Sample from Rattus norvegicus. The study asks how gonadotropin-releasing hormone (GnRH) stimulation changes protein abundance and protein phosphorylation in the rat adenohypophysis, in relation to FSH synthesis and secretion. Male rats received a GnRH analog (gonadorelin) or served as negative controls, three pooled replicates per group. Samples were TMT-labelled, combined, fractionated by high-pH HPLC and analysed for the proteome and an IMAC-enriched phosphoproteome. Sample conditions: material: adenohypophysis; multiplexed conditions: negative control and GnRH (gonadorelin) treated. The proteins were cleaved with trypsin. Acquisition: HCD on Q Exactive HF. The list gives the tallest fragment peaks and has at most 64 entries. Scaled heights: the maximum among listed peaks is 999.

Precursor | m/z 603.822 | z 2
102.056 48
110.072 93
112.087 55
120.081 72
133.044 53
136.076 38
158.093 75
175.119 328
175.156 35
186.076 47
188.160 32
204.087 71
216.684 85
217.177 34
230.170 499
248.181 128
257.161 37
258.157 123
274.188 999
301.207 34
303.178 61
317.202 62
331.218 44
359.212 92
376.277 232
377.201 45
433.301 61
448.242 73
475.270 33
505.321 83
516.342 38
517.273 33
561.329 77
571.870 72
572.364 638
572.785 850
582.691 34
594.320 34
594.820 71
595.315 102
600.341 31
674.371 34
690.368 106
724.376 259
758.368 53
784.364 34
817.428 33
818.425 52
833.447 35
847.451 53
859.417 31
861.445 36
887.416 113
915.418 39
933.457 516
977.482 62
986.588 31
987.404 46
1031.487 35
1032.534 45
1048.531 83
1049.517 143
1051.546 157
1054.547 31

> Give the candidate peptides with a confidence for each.
[TMT6plex]-SMIEQDVR - firm, 99%

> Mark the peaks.
Imm-E	102.056
Imm-R-NH3	112.087
y1-NH3	158.093
y1	175.119
tag ion	230.170
y2-NH3	257.161
y2	274.188
b1	317.202
b2	448.242
y4	517.273
b3	561.329
precursor-H2O++	594.820
precursor-NH3++	595.315
b4	690.368
b5	818.425
b6	933.457
b7	1032.534

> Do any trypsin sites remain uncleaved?
Zero missed sites.

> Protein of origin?
TBC1 domain family member 5 (Tbc1d5, A0A0G2K712), residues 161 to 168 (other genes whose proteins hold it: 1).

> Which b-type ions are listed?
b1, b2, b3, b4, b5, b6 and b7.